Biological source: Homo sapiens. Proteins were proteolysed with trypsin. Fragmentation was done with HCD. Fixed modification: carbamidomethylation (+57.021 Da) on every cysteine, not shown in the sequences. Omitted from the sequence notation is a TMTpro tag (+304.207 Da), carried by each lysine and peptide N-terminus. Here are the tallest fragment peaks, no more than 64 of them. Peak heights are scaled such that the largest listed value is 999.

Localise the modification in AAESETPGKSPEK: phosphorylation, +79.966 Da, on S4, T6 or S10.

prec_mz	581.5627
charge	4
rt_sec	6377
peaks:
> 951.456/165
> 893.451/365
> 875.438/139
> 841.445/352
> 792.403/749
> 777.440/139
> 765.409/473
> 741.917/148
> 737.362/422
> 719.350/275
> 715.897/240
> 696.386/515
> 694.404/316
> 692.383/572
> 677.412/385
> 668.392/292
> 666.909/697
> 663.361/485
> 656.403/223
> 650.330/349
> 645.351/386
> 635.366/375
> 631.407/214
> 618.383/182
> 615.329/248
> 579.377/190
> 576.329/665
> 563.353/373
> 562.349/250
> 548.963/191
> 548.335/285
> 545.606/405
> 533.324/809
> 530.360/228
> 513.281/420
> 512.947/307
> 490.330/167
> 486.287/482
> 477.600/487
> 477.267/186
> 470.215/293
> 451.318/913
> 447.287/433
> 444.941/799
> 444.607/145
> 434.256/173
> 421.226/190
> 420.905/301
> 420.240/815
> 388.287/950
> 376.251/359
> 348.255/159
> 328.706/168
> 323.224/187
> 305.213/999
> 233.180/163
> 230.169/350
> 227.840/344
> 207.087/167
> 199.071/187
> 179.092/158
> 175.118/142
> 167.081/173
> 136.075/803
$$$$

The ion evidence from y7³⁺ at 477.600, y7²⁺ at 715.897 and b6 at 893.451 matches a modified S10 and not a modification on T6. The ion evidence from y7³⁺ at 477.600, b4 at 663.361 and b5 at 792.403 matches a modified S10 and not a modification on S4. The modified residue is S10: AAESETPGKS(ph)PEK.

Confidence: 0.99
Fragment matches: 305.213 (tag ion) | 451.318 (y1) | 792.403 (b5) | 666.909 (y7-H3PO4²⁺) | 576.329 (b3) | 477.600 (y7³⁺) | 663.361 (b4) | 447.287 (b2) | 645.351 (b4-H2O) | 677.412 (y3) | 635.366 (a4) | 893.451 (b6) | 376.251 (b1) | 548.335 (a3) | 562.349 (y2-H2O) | 715.897 (y7²⁺) | 618.383 (y6-H3PO4²⁺) | 348.255 (a1) | 875.438 (b6-H2O)
Likely also present: ESESVDKVM(ox)DQK/4 at m/z 581.57, with 579.377 (y2) | 650.330 (b3) | 694.404 (y3) | 737.362 (b4) | 951.456 (b6)